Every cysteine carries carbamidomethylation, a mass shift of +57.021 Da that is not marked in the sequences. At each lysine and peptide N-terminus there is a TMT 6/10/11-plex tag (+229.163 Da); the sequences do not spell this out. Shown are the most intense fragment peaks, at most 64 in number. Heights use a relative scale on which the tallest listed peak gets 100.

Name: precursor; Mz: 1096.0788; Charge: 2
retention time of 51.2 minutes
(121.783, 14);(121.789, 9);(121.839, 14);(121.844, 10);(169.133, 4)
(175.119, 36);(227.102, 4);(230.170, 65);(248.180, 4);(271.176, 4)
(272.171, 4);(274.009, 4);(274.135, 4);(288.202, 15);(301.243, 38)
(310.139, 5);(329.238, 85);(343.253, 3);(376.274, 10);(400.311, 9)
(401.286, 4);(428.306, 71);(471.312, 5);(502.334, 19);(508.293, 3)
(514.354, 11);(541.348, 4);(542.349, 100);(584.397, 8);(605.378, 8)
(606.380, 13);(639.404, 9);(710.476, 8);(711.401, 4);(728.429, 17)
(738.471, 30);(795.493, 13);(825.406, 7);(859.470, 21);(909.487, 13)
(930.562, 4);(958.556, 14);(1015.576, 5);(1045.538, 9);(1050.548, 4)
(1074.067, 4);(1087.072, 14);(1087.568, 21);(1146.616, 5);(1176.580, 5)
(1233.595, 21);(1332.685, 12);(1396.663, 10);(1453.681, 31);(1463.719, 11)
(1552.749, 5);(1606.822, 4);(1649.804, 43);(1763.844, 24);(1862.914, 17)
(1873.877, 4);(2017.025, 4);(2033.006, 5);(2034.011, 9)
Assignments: {"175.119": "y(1)", "227.102": "int. PE", "230.170": "whole tag", "271.176": "y(2)-NH3", "288.202": "y(2)", "301.243": "a(1)", "329.238": "b(1)", "400.311": "a(2)", "401.286": "y(3)", "428.306": "b(2)", "502.334": "y(4)", "514.354": "a(3)", "542.349": "b(3)", "639.404": "b(4)", "710.476": "a(5)", "711.401": "y(6)-NH3", "728.429": "y(6)", "738.471": "b(5)", "795.493": "b(6)", "825.406": "y(15)^2", "859.470": "y(7)", "930.562": "a(7)", "958.556": "b(7)", "1015.576": "b(8)", "1045.538": "y(9)", "1087.072": "p-H2O^2", "1087.568": "p-NH3^2", "1146.616": "b(9)", "1176.580": "y(10)", "1233.595": "y(11)", "1332.685": "b(11)", "1396.663": "y(12)", "1453.681": "y(13)", "1463.719": "b(12)", "1552.749": "y(14)", "1649.804": "y(15)", "1763.844": "y(16)", "1862.914": "y(17)", "2017.025": "b(17)"}
Top candidate: VVNPVGYGMGEMPETILR
Est. probability: 99%
Next best: none
Calculated mass: 2190.1380 Da; Error: +2.3 ppm; Cleavages seen: 15 of 17; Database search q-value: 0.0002; Organism: Oceanidesulfovibrio marinus; Order not fixed by the main ion series: G10-E11, P13-E14

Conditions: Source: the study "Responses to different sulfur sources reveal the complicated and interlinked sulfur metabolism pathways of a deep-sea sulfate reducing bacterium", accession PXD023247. The origin of the sample is Oceanidesulfovibrio marinus. Conditions of this sample: run type: fraction series; strain: CS1; material: cells. The protease used was trypsin. Mass spectrometer Q Exactive Plus, fragmentation HCD.